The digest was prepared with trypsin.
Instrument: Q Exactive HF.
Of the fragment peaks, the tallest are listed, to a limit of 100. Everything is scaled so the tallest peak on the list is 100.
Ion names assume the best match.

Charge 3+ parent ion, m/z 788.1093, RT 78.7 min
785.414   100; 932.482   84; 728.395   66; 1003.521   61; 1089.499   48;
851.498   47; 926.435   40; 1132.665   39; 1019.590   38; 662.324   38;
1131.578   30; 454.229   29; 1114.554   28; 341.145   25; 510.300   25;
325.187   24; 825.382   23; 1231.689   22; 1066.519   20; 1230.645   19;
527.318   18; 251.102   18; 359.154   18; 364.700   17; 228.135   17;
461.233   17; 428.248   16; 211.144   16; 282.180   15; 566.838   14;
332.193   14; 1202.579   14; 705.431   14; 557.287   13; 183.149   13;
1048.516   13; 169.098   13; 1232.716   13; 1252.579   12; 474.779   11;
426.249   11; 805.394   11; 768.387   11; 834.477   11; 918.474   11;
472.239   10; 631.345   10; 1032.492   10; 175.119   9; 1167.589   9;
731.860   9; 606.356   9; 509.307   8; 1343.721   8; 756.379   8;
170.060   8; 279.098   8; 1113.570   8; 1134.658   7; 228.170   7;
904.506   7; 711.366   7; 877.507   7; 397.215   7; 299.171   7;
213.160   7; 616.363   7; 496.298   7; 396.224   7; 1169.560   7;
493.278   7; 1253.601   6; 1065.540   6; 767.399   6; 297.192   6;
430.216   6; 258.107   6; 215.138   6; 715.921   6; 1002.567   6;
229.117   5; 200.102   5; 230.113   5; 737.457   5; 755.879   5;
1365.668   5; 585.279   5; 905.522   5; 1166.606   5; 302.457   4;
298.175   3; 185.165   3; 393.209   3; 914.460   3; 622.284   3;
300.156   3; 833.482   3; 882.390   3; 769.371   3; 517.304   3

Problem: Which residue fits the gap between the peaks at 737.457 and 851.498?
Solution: The gap comes to 114.041. The residue that fits is asparagine (N), residue mass 114.043.

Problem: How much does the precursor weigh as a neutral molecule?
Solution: 2361.306 Da, from (m/z − 1.00728) × 3.

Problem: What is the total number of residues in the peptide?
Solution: Peptide length = 23 residues.

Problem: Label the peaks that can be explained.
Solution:
- 169.098: int AP
- 185.165: int LV-CO
- 200.102: int QA
- 211.144: b2-NH3
- 213.160: int LV
- 228.135: int LN
- 228.170: b2
- 229.117: int VE
- 282.180: int APL
- 299.171: int VQA
- 300.156: int VEA
- 325.187: int PLN
- 332.193: y3
- 364.700: y7++
- 393.209: y8++
- 396.224: int APLN
- 426.249: b8++
- 428.248: int KVEA
- 461.233: y4
- 474.779: b9++
- 493.278: int PLNPA
- 509.307: b5-H2O
- 510.300: b10++
- 527.318: b5
- 557.287: y5-NH3
- 566.838: b11++
- 606.356: b6-H2O
- 616.363: b12++
- 631.345: y6
- 711.366: y7-NH3
- 715.921: b14++
- 728.395: y7
- 737.457: b7
- 767.399: y8-H2O
- 768.387: y8-NH3
- 785.414: y8
- 833.482: b8-H2O
- 834.477: b8-NH3
- 851.498: b8
- 914.460: y9-H2O
- 932.482: y9
- 1002.567: b10-NH3
- 1003.521: y10
- 1019.590: b10
- 1113.570: y11-H2O
- 1114.554: y11-NH3
- 1131.578: y11
- 1132.665: b11
- 1230.645: y12
- 1343.721: y13

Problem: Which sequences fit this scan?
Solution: VKVEAPLNPALVQAFGPGLENAK (99%)

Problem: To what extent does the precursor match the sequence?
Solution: By calculation the m/z is 788.1092, which means an error of +0.2 ppm.